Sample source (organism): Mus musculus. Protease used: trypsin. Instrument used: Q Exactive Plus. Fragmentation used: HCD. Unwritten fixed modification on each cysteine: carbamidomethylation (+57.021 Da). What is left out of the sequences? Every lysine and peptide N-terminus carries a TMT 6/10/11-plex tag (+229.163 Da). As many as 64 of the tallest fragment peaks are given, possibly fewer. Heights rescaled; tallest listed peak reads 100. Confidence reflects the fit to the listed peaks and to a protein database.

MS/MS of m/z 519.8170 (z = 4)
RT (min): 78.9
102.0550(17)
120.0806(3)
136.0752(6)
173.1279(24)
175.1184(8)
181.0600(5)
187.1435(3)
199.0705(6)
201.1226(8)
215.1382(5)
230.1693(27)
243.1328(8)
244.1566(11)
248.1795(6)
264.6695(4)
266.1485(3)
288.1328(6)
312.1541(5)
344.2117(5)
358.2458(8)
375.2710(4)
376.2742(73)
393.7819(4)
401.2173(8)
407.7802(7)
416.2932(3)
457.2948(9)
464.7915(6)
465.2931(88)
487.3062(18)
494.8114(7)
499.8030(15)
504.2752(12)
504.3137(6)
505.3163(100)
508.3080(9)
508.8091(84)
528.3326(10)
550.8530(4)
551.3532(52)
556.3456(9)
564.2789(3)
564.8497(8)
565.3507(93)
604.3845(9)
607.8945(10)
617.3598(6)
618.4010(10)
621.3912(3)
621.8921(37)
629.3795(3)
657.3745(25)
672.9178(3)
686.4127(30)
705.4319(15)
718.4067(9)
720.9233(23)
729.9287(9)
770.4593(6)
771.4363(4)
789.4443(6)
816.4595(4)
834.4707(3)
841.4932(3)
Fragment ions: 102.0550 (immonium E), 173.1279 (internal-SL-CO), 201.1226 (internal-SL), 215.1382 (internal-LE-CO), 230.1693 (whole tag), 243.1328 (internal-LE), 244.1566 (y2-H2O++), 344.2117 (y4-H2O++), 358.2458 (b2++), 376.2742 (y1), 407.7802 (b3++), 465.2931 (b4++), 487.3062 (y2-H2O), 499.8030 (b5-H2O++), 505.3163 (y2), 508.8091 (b5++), 556.3456 (b6-H2O++), 565.3507 (b6++), 618.4010 (y3), 621.8921 (b7++), 686.4127 (b8++), 705.4319 (y4), 720.9233 (b9-H2O++), 729.9287 (b9++), 816.4595 (y5-H2O), 834.4707 (y5)
Best hit: QKVDSLLESLEK
ID confidence: very strong, 99%
Modifications: only the fixed ones; Calculated mass: 2075.2447 Da; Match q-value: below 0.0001; From protein: Heterogeneous nuclear ribonucleoproteins C1/C2 (Hnrnpc, Q9Z204); Residues: 206-217; Species: Mus musculus; Residues the ladder does not order: Q1-K2